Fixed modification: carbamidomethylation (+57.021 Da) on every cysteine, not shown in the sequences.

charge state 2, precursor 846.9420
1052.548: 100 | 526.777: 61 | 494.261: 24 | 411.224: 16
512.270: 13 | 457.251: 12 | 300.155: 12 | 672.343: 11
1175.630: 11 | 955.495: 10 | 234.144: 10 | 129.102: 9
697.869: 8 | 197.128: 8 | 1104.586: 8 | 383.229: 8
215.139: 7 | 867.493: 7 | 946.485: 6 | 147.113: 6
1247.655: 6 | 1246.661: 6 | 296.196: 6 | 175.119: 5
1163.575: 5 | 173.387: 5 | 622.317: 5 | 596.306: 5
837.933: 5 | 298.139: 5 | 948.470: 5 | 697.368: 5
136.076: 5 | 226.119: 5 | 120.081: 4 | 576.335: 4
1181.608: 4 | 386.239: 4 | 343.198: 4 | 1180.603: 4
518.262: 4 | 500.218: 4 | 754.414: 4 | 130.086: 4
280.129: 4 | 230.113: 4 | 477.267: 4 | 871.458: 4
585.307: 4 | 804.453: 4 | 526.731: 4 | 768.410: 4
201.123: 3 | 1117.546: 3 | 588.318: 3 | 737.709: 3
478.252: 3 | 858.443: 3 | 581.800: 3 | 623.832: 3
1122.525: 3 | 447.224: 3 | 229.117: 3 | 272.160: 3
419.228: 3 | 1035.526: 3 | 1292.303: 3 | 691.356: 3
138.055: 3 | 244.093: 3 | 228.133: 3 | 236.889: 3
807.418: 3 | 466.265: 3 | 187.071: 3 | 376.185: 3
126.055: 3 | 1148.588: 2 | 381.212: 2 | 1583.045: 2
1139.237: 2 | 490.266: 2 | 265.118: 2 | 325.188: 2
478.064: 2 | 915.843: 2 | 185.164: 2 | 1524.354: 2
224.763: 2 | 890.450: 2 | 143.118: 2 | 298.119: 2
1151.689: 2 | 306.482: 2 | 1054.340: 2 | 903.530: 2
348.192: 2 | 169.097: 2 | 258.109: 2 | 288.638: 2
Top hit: ADIFAAGEKVDVSGVSK - 99%
Mods: none
Chemical formula: C74H121N19O26
Precursor mass error: -2.1 ppm
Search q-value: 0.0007
Peak assignments: 300.155 -> b3; 1175.630 -> y12; 234.144 -> y2; 129.102 -> y1-H2O; 697.869 -> y14++ isotope; 1104.586 -> y11; 147.113 -> y1; 1247.655 -> y13 isotope; 1246.661 -> y13; 837.933 -> parent-H2O++; 697.368 -> y14++; 120.081 -> F immonium; 576.335 -> y6; 518.262 -> b5; 130.086 -> y1-NH3; 477.267 -> y5; 1117.546 -> b11; 588.318 -> y12++; 623.832 -> y13++; 447.224 -> b4; 272.160 -> a3; 419.228 -> a4; 691.356 -> y7; 187.071 -> b2; 490.266 -> a5

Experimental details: Sample conditions: organism: human gut microbiota; material: fecal microbes (stool). Cleavage enzyme: trypsin. The mass spectrometer used was Orbitrap Fusion, with HCD as the fragmentation method.